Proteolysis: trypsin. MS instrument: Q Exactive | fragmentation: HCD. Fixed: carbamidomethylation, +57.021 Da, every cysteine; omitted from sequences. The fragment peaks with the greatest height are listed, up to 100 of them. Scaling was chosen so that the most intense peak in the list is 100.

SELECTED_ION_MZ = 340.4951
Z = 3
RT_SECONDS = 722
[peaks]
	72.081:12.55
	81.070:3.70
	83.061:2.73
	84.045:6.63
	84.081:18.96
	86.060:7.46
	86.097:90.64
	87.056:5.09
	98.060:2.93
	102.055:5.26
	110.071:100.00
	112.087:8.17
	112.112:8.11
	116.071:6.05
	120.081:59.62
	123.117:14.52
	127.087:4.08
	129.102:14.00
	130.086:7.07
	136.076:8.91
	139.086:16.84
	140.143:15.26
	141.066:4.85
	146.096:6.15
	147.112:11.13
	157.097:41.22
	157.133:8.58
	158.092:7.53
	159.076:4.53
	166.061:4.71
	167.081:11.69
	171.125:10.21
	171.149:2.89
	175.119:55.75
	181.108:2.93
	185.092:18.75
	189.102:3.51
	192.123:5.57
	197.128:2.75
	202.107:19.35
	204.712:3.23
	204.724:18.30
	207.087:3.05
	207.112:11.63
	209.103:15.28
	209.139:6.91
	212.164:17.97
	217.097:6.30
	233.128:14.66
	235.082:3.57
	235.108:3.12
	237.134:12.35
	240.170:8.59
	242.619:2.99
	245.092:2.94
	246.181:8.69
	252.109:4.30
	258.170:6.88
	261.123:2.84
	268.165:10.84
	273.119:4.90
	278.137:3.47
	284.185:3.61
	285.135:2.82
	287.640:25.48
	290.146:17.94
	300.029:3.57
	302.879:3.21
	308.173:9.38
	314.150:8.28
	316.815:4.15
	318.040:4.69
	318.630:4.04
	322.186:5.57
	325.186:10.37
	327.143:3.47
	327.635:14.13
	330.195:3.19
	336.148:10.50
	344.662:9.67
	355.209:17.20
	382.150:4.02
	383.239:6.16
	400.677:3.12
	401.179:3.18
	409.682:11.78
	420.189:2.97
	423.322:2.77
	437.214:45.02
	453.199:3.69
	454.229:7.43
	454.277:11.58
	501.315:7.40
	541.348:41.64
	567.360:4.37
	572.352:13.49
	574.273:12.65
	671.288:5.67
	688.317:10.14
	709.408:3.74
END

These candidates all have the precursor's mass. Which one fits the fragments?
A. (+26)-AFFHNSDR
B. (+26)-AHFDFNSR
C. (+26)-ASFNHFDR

Candidate C, (+26)-ASFNHFDR.

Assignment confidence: 85%
Assigned peaks:
87.056: immonium N
98.060: b1
110.071: immonium H
112.087: immonium R-17
120.081: immonium F
157.097: a2
158.092: y1-17
167.081: b2-18
175.119: y1
185.092: b2
273.119: y2-17
287.640: y4^2+
290.146: y2
314.150: b3-18
336.148: y5-17^2+
344.662: y5^2+
409.682: y6-17^2+
420.189: y3-17
437.214: y3
453.199: y7-17^2+
574.273: y4
671.288: y5-17
688.317: y5